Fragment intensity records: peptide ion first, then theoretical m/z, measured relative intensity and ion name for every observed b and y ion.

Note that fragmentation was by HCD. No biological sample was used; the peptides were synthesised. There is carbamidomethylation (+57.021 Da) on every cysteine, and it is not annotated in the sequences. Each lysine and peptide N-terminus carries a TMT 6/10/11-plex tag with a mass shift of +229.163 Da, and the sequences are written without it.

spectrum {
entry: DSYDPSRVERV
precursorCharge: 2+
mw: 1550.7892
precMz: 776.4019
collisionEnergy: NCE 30
mz,RA,annotation
1278.6163,2,b9
1207.6066,3,y10
1050.5054,1,b7
842.4843,58,y7
717.8624,33,b10²⁺
710.3195,100,b4
639.8118,2,b9²⁺
604.3069,43,y10²⁺
595.2925,3,b3
502.2984,1,y4
432.2292,2,b2
421.7458,19,y7²⁺
345.1971,9,b1
274.1874,6,y2
}

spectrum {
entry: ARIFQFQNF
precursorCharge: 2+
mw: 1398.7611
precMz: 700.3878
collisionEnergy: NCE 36
mz,RA,annotation
1234.6895,6,b8
1120.6465,24,b7
1099.5684,4,y8
992.5879,35,b6
845.5195,46,b5
717.4609,21,b4
617.8483,69,b8²⁺
570.3925,4,b3
560.8269,100,b7²⁺
555.2562,1,y4
496.7976,42,b6²⁺
457.3084,14,b2
423.2634,46,b5²⁺
408.1878,3,y3
359.2341,11,b4²⁺
301.2073,5,b1
280.1292,15,y2
166.0863,21,y1
}

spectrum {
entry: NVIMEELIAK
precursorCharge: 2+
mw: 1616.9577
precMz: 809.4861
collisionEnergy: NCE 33
mz,RA,annotation
1274.7592,9,y9
1242.6965,7,b9
1175.6907,23,y8
1171.6594,18,b8
1062.6067,37,y7
1058.5753,33,b7
945.4913,37,b6
931.5662,22,y6
816.4487,32,b5
802.5236,30,y5
687.4061,30,b4
673.4810,27,y4
560.3969,42,y3
556.3656,77,b3
447.3128,90,y2
443.2816,100,b2
376.2757,69,y1
344.2131,70,b1
}

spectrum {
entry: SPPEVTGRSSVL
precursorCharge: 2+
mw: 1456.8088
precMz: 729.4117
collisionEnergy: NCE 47
mz,RA,annotation
1141.6212,22,y11
1044.5684,24,y10
947.5156,12,y9
897.4879,4,b7
840.4664,5,b6
818.4730,22,y8
739.4188,18,b5
719.4046,16,y7
640.3503,61,b4
618.3569,12,y6
561.3355,5,y5
527.2982,4,b8²⁺
522.7878,2,y10²⁺
414.2550,10,b2
318.2024,7,y3
317.2022,100,b1
231.1703,18,y2
132.1019,4,y1
}

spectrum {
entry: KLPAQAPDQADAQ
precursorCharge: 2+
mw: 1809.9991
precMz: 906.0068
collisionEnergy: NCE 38
mz,RA,annotation
1407.8361,1,b9
1279.7775,6,b8
1111.5015,2,y11
1067.6978,32,b6
996.6606,44,b5
868.6021,18,b4
832.9722,3,b12²⁺
815.3530,3,y8
797.4537,38,b11²⁺
744.3159,11,y7
739.9402,9,b10²⁺
704.4216,33,b9²⁺
700.5121,62,b2
640.3923,84,b8²⁺
587.4281,80,b1
582.8789,5,b7²⁺
534.3525,100,b6²⁺
532.2361,2,y5
404.1776,2,y4
333.1405,3,y3
218.1135,16,y2
147.0764,28,y1
}

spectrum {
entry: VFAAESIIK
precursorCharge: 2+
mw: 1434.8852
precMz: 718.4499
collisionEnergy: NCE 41
mz,RA,annotation
1107.6611,20,y8
1060.6240,7,b8
960.5927,13,y7
947.5400,13,b7
889.5556,18,y6
834.4559,59,b6
818.5185,15,y5
747.4238,55,b5
689.4759,31,y4
618.3813,40,b4
602.4438,15,y3
547.3442,62,b3
489.3598,55,y2
476.3070,69,b2
376.2757,83,y1
329.2386,100,b1
}

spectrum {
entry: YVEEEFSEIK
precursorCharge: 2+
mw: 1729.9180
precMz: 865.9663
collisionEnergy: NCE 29
mz,RA,annotation
1355.6569,52,b9
1338.6990,71,y9
1242.5728,67,b8
1239.6306,66,y8
1113.5302,28,b7
1110.5880,48,y7
1026.4982,39,b6
981.5454,45,y6
879.4297,68,b5
852.5028,53,y5
750.3871,47,b4
705.4344,43,y4
621.3445,55,b3
618.4024,25,y3
492.3019,66,b2
489.3598,65,y2
393.2336,96,b1
376.2757,100,y1
}